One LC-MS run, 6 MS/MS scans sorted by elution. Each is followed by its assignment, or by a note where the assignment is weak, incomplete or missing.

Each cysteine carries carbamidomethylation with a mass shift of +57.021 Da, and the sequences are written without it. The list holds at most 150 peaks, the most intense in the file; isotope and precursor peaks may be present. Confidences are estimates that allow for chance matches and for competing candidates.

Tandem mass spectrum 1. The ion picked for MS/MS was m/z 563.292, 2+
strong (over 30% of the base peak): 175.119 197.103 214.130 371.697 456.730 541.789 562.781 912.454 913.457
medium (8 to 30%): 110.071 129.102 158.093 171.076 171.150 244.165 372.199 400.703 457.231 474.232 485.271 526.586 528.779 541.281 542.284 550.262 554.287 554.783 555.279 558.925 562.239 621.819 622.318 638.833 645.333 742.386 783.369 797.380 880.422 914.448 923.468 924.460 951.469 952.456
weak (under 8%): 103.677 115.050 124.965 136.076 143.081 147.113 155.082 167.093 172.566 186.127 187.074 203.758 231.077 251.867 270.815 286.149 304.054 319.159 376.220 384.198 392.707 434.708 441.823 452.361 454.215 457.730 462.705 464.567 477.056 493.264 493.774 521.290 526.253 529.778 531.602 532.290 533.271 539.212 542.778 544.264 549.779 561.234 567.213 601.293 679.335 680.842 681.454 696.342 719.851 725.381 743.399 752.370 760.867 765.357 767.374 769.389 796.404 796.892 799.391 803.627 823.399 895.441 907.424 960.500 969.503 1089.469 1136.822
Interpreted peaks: 175.12 is y1 +R | 532.29 is y6 | 645.33 is y7 +P[Oxidation] | 742.39 is y8 +P | 371.70 is y8²⁺ | 912.45 is y10 +P[Oxidation]G | 456.73 is y10²⁺ | 214.13 is b2 +GR | 384.20 is b4 +P[Oxidation]G | 752.37 is b8 | 823.40 is b9 +A | 880.42 is b10 +G | 951.47 is b11 +A | 158.09 is y1-NH3 | 286.15 is y3-NH3 | 197.10 is b2-NH3 | 923.47 is a11 | 554.29 is prec-H2O²⁺ | 554.78 is prec-NH3²⁺ | 143.08 is P[Oxidation]G-CO internal | 155.08 is GP internal | 171.08 is P[Oxidation]G internal | 372.20 is y8²⁺ 13C | 457.23 is y10²⁺ 13C | 457.73 is y10²⁺ 13C2 | 913.46 is y10 13C
Candidate: GRP[Oxidation]GPP[Oxidation]GTAGAR, probability 75%

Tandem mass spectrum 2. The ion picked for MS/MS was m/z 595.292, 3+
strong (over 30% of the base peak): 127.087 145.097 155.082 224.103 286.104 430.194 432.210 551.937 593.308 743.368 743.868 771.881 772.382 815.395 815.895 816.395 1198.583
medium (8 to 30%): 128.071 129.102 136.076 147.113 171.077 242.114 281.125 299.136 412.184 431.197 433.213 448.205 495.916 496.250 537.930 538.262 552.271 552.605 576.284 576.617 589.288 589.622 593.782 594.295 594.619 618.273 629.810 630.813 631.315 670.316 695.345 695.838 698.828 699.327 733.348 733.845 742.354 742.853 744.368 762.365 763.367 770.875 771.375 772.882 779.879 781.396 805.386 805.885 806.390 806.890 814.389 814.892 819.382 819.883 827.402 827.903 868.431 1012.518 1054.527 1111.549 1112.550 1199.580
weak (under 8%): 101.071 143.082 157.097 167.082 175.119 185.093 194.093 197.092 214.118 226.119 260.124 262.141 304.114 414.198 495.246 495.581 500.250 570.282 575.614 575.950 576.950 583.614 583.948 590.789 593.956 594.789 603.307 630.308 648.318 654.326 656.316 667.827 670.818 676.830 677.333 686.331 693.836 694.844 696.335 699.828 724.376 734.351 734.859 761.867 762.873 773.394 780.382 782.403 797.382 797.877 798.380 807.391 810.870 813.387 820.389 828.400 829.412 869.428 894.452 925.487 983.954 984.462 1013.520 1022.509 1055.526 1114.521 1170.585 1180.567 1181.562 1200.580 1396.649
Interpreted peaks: no ion series assigned
Candidate: no reliable match

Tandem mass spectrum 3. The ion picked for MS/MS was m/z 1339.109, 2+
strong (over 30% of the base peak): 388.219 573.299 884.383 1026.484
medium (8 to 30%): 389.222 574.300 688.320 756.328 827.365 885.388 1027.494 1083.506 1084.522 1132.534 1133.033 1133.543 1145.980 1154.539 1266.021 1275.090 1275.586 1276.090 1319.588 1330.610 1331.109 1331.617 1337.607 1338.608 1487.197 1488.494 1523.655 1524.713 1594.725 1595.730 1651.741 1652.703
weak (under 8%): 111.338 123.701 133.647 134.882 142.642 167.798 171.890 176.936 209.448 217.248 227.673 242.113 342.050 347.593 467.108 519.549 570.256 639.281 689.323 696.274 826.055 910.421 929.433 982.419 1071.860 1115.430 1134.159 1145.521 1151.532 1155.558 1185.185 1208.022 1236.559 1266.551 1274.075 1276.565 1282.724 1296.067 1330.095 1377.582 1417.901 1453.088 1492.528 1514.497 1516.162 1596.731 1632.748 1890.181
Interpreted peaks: 388.22 is y4 | 573.30 is y6 +GQ | 688.32 is y7 +D | 929.43 is y10 +P[Oxidation]GA | 1026.48 is y11 +P | 1083.51 is y12 +G | 1154.54 is y13 +A | 1132.53 is y25²⁺ | 1275.09 is y28²⁺ +P[Oxidation]GD | 242.11 is b3 +GAP[Oxidation] | 570.26 is b6 +GDR | 756.33 is b8 +GE | 827.37 is b9 +A | 884.38 is b10 +G | 1319.59 is b15 | 1594.73 is b18 +GFA | 1651.74 is b19 +G | 1145.52 is b26²⁺ | 1330.10 is prec-H2O²⁺ | 1330.61 is prec-NH3²⁺ | 389.22 is y4 13C | 574.30 is y6 13C | 689.32 is y7 13C | 885.39 is b10 13C | 1027.49 is y11 13C | 1133.03 is y25²⁺ 13C | 1133.54 is y25²⁺ 13C2 | 1275.59 is y28²⁺ 13C | 1276.09 is y28²⁺ 13C2 | 1331.11 is prec-NH3²⁺ 13C | 1331.62 is prec-NH3²⁺ 13C2 | 1595.73 is b18 13C | 1596.73 is b18 13C2
Candidate: GAP[Oxidation]GDRGEAGPP[Oxidation]GPAGFAGPP[Oxidation]GADGQP[Oxidation]GAK, probability 60% / GAP[Oxidation]GDRGEAGPPGP[Oxidation]AGFAGPP[Oxidation]GADGQP[Oxidation]GAK, probability 10%

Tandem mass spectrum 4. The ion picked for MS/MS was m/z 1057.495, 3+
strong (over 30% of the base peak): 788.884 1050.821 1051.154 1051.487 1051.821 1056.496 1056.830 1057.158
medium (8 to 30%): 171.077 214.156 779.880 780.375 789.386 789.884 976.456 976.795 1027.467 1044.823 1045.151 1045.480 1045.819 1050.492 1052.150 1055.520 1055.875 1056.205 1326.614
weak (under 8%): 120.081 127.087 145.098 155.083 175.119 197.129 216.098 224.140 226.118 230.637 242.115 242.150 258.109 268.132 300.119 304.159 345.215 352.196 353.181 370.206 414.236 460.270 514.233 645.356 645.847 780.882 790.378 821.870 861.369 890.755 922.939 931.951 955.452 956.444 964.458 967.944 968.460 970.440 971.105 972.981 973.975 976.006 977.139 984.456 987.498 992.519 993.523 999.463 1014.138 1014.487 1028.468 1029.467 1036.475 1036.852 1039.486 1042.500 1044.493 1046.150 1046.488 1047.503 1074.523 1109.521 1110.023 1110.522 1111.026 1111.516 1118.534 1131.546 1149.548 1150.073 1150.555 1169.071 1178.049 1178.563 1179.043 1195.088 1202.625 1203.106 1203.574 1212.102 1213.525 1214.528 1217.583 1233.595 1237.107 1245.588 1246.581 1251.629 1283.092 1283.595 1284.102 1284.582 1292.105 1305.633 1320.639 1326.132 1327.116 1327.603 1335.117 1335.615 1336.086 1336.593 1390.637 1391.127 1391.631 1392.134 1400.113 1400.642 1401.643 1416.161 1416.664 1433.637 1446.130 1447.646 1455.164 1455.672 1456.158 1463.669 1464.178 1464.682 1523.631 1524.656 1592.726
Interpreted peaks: 175.12 is y1 +R | 304.16 is y2 +E | 460.27 is y3 +R | 230.64 is y3²⁺ | 788.88 is y12²⁺ | 1118.53 is y18²⁺ | 1335.12 is y22²⁺ | 1463.67 is y24²⁺ +QE | 242.15 is b2 +QL | 370.21 is b3 +Q | 976.46 is b17²⁺ | 779.88 is y12-H2O²⁺ | 922.94 is y15-NH3²⁺ | 972.98 is y16-H2O²⁺ | 1109.52 is y18-H2O²⁺ | 1283.09 is y21-NH3²⁺ | 1326.61 is y22-NH3²⁺ | 1390.64 is y23-H2O²⁺ | 1455.16 is y24-NH3²⁺ | 224.14 is b2-H2O | 352.20 is b3-H2O | 353.18 is b3-NH3 | 967.94 is b17-NH3²⁺ | 214.16 is a2 | 1050.49 is prec-H2O³⁺ | 1050.82 is prec-NH3³⁺ | 1056.50 is prec³⁺ | 258.11 is QE internal | 120.08 is Imm-F | 780.38 is y12-H2O²⁺ 13C | 780.88 is y12-H2O²⁺ 13C2 | 789.39 is y12²⁺ 13C | 789.88 is y12²⁺ 13C2 | 1051.15 is prec-NH3³⁺ 13C | 1051.49 is prec-NH3³⁺ 13C2 | 1051.82 is prec-NH3³⁺ 13C3 | 1056.83 is prec³⁺ 13C | 1057.16 is prec³⁺ 13C2 | 1110.02 is y18-H2O²⁺ 13C | 1110.52 is y18-H2O²⁺ 13C2 | 1111.03 is y18-H2O²⁺ 13C3 | 1283.60 is y21-NH3²⁺ 13C | 1284.10 is y21-NH3²⁺ 13C2 | 1327.12 is y22-NH3²⁺ 13C | 1335.62 is y22²⁺ 13C | 1455.67 is y24-NH3²⁺ 13C | 1464.18 is y24²⁺ 13C | 1464.68 is y24²⁺ 13C2
Candidate: QLQESCSVCLTGLDGFRQQQQEDRER selected as M+3, probability 90%
Modified residues: only the fixed ones; Protein match: EMILIN-1 (Emilin1, Q99K41); Taxon: Mus musculus

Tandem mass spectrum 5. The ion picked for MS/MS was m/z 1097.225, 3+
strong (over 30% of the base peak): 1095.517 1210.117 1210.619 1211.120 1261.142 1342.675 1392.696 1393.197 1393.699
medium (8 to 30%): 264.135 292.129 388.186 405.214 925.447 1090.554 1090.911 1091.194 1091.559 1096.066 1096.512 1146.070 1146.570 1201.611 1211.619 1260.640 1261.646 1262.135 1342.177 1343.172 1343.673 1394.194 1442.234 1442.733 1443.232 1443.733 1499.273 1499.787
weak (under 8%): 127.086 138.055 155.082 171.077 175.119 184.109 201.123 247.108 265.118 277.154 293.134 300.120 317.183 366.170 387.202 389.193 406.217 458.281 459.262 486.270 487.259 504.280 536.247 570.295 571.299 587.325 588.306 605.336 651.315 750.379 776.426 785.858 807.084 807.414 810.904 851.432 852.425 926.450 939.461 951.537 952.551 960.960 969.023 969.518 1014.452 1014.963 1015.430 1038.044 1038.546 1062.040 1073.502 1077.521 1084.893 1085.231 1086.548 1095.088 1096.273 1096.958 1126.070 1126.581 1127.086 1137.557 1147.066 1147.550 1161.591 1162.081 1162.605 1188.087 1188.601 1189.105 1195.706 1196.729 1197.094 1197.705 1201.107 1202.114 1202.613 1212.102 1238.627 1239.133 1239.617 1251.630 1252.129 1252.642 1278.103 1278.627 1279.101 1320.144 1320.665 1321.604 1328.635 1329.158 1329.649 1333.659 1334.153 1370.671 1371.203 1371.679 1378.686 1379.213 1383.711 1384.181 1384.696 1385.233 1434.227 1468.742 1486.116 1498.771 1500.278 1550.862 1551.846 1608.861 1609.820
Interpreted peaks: 951.54 is y8 | 969.02 is y17²⁺ | 1062.04 is y19²⁺ +GE | 1090.55 is y20²⁺ +G | 1126.07 is y21²⁺ +A | 1161.59 is y22²⁺ +A | 1210.12 is y23²⁺ +P | 1260.64 is y24²⁺ +T | 1342.18 is y25²⁺ +Y | 1392.70 is y26²⁺ +T | 1442.23 is y27²⁺ +V | 1498.77 is y28²⁺ +L | 292.13 is b2 +QY | 405.21 is b3 +L | 504.28 is b4 +V | 605.34 is b5 +T | 1201.11 is y23-H2O²⁺ | 1201.61 is y23-NH3²⁺ | 1251.63 is y24-H2O²⁺ | 1384.18 is y26-NH3²⁺ | 387.20 is b3-H2O | 388.19 is b3-NH3 | 486.27 is b4-H2O | 487.26 is b4-NH3 | 587.33 is b5-H2O | 588.31 is b5-NH3 | 750.38 is b6-H2O | 851.43 is b7-H2O | 1333.66 is b13-H2O | 264.14 is a2 | 201.12 is VT internal | 247.11 is TY-H2O internal | 265.12 is TY internal | 277.15 is YL internal | 293.13 is b2 13C | 389.19 is b3-NH3 13C | 406.22 is b3 13C | 969.52 is y17²⁺ 13C | 1126.58 is y21²⁺ 13C | 1127.09 is y21²⁺ 13C2 | 1202.11 is y23-NH3²⁺ 13C | 1202.61 is y23-NH3²⁺ 13C2 | 1210.62 is y23²⁺ 13C | 1211.12 is y23²⁺ 13C2 | 1211.62 is y23²⁺ 13C3 | 1252.13 is y24-H2O²⁺ 13C | 1261.14 is y24²⁺ 13C | 1261.65 is y24²⁺ 13C2 | 1342.68 is y25²⁺ 13C | 1343.17 is y25²⁺ 13C2 | 1343.67 is y25²⁺ 13C3 | 1393.20 is y26²⁺ 13C | 1393.70 is y26²⁺ 13C2 | 1394.19 is y26²⁺ 13C3 | 1442.73 is y27²⁺ 13C | 1443.23 is y27²⁺ 13C2 | 1443.73 is y27²⁺ 13C3 | 1499.27 is y28²⁺ 13C | 1499.79 is y28²⁺ 13C2 | 1500.28 is y28²⁺ 13C3
Candidate: QYLVTYTPAAGGETQEVTVRGDTTTTMLRK selected as M+2, probability 90%
Modified residues: none; Protein match: Collagen alpha-1(XII) chain (Col12a1, Q60847); Taxon: Mus musculus

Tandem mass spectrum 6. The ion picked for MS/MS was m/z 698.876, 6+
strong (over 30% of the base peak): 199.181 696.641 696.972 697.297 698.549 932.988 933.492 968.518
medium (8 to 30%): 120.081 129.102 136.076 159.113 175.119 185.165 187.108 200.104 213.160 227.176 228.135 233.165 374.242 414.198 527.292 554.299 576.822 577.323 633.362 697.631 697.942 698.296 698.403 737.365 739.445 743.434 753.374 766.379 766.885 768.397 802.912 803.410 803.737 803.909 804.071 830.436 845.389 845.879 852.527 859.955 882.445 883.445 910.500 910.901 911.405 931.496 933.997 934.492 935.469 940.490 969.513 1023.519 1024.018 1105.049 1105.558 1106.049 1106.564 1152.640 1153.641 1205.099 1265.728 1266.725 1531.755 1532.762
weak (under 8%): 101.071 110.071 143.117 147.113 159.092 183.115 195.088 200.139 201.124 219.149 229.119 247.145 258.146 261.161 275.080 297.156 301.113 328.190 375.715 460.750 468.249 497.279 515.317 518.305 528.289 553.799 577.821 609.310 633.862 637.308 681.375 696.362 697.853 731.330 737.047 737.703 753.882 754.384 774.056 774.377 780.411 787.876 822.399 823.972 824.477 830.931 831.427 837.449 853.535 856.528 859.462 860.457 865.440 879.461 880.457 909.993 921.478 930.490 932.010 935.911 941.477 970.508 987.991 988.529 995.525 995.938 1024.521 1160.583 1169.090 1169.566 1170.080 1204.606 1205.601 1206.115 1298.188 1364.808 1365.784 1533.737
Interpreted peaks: 175.12 is y1 +R | 518.31 is y4 +TNK | 681.38 is y5 +Y | 768.40 is y6 +S | 882.45 is y7 +N | 995.53 is y8 +L | 1531.76 is y12 | 766.38 is y12²⁺ | 830.44 is y13²⁺ +K | 930.49 is y15²⁺ +TV | 987.99 is y16²⁺ +D | 1023.52 is y17²⁺ +A | 1105.05 is y18²⁺ +Y | 737.05 is y18³⁺ | 1169.09 is y19²⁺ +Q | 1204.61 is y20²⁺ +A | 803.41 is y20³⁺ | 865.44 is y22³⁺ +SV | 213.16 is b2 +VI | 739.45 is b6 | 852.53 is b7 +I | 1152.64 is b10 +GQD | 576.82 is b10²⁺ | 1265.73 is b11 +L | 633.36 is b11²⁺ | 1364.81 is b12 +V | 921.48 is y15-H2O²⁺ | 1160.58 is y19-NH3²⁺ | 185.17 is a2 | 258.15 is SVA internal | 301.11 is GQD internal | 414.20 is IGQD internal | 527.29 is QRLE internal | 101.07 is Imm-Q | 120.08 is Imm-F | 136.08 is Imm-Y | 577.32 is b10²⁺ 13C | 577.82 is b10²⁺ 13C2 | 633.86 is b11²⁺ 13C | 766.89 is y12²⁺ 13C | 830.93 is y13²⁺ 13C | 831.43 is y13²⁺ 13C2 | 853.54 is b7 13C | 883.45 is y7 13C | 1024.02 is y17²⁺ 13C | 1024.52 is y17²⁺ 13C2 | 1105.56 is y18²⁺ 13C | 1153.64 is b10 13C | 1205.10 is y20²⁺ 13C | 1205.60 is y20²⁺ 13C2 | 1266.73 is b11 13C | 1532.76 is y12 13C
Candidate: VIQRLEIGQDLVQVSVAQYADTVKPEFYLNSYTNKR selected as M+3, probability 90% / VIQRLEIGQDLVQVSVAQ[Deamidated]YADTVKPEFYLNSYTNKR selected as M+2, probability 5%
Modified residues: none; Protein match: Collagen alpha-3(VI) chain (Col6a3, E9PWQ3); Taxon: Mus musculus

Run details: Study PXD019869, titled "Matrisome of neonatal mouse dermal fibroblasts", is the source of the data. The sample was taken from Mus musculus. The study compares the protein composition of extracellular matrices deposited in vitro by neonatal mouse dermal fibroblasts from wild-type, Spag17 heterozygous and Spag17 knockout mice. Cell-derived matrices were decellularized and analysed by label-free LC-MS/MS proteomics. Conditions of this sample: material: extracellular matrix deposited by neonatal dermal fibroblasts; genotype: Spag17 heterozygous; extract: decellularized matrix, urea solubilized, deglycosylated, Lys-C/trypsin digest. Proteins were cut into peptides with trypsin. Instrument used: LTQ Orbitrap Velos.